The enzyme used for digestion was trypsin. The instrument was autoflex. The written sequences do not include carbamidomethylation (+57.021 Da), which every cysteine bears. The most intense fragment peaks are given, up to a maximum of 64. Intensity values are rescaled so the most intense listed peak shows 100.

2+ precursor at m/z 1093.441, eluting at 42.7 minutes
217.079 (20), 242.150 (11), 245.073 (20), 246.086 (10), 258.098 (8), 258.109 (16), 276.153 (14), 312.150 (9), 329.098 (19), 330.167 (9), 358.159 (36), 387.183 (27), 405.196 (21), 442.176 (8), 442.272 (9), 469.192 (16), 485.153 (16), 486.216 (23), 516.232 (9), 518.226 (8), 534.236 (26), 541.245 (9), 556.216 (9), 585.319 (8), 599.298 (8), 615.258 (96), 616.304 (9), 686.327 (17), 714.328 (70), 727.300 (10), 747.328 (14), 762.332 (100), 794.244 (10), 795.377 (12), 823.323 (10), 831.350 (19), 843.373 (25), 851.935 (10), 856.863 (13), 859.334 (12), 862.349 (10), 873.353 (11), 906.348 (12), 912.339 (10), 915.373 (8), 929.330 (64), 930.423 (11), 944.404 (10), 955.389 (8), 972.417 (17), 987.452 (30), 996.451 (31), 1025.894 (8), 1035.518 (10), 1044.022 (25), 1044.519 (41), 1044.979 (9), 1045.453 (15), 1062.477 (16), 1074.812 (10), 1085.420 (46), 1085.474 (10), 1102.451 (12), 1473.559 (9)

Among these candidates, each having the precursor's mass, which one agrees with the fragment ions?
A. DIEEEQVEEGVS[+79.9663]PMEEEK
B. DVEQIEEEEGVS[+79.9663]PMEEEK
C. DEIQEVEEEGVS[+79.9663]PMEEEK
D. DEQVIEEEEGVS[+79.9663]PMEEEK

The answer is C, DEIQEVEEEGVS[+79.9663]PMEEEK. Matched b and y ions per candidate: 9 for A, 9 for B, 13 for C and 10 for D.

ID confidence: very high, 99%
Peak assignments:
217.08: a(2)+
242.15: int. IQ
245.07: b(2)+
258.11: int. QE
276.15: y(2)+
330.17: a(3)+
358.16: b(3)+
387.18: y(3)-H2O+
405.20: y(3)+
469.19: b(4)-NH3+
486.22: b(4)+
516.23: y(4)-H2O+
534.24: y(4)+
615.26: b(5)+
686.33: a(6)+
714.33: b(6)+
762.33: y(6)+
831.35: y(7)-H3PO4+
843.37: b(7)+
906.35: y(15)-NH3++
929.33: y(7)+
930.42: y(8)-H3PO4+
955.39: b(8)-NH3+
972.42: b(8)+
987.45: y(9)-H3PO4+
1085.42: y(9)+